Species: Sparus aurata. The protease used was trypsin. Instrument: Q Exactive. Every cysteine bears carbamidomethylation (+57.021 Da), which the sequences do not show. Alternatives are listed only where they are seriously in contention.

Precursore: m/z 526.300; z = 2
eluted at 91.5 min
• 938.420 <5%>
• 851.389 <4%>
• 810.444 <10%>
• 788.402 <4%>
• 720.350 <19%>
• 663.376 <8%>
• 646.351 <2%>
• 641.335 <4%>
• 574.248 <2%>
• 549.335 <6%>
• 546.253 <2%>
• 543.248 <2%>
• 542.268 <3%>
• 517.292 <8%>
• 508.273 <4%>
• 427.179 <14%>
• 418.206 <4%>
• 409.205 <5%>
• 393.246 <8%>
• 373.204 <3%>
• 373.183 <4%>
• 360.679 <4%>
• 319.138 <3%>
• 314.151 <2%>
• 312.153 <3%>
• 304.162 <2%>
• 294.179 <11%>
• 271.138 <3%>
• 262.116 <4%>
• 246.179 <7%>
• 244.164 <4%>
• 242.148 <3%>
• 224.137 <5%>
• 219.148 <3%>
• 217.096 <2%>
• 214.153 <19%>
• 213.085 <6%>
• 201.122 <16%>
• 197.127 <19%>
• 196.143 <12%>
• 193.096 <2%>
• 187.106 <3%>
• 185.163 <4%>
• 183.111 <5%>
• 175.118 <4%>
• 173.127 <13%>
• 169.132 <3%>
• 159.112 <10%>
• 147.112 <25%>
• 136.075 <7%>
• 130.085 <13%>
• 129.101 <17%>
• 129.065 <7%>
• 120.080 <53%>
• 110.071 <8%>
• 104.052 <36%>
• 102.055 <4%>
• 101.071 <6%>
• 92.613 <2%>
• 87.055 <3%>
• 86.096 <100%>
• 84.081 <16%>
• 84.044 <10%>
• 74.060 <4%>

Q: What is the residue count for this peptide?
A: Its length is 9 residues.

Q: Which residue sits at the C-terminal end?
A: Lysine, written K.

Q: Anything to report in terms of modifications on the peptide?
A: Nope.

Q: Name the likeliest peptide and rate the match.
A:
- QIFNGVFVK, probability 0.99

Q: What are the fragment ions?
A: 84.044 = imm. Q-NH3; 84.081 = imm. K-NH3; 86.096 = imm. L/I; 87.055 = imm. N; 101.071 = a1; 120.080 = imm. F; 129.101 = y1-H2O; 130.085 = y1-NH3; 147.112 = y1; 214.153 = a2; 224.137 = b2-H2O; 242.148 = b2; 246.179 = y2; 262.116 = internal FN; 271.138 = internal NGV; 304.162 = internal GVF; 319.138 = internal FNG; 393.246 = y3; 418.206 = internal FNGV; 517.292 = p-H2O++; 542.268 = b5-H2O; 543.248 = b5-NH3; 549.335 = y5; 641.335 = b6-H2O; 646.351 = y6-NH3; 663.376 = y6; 788.402 = b7-H2O; 810.444 = y7
Probably mixed in: ISMPDVDFK/2 at m/z 526.26, with 201.122 = b2; 294.179 = y2; 409.205 = y3; 508.273 = y4; 720.350 = y6; 851.389 = y7; 938.420 = y8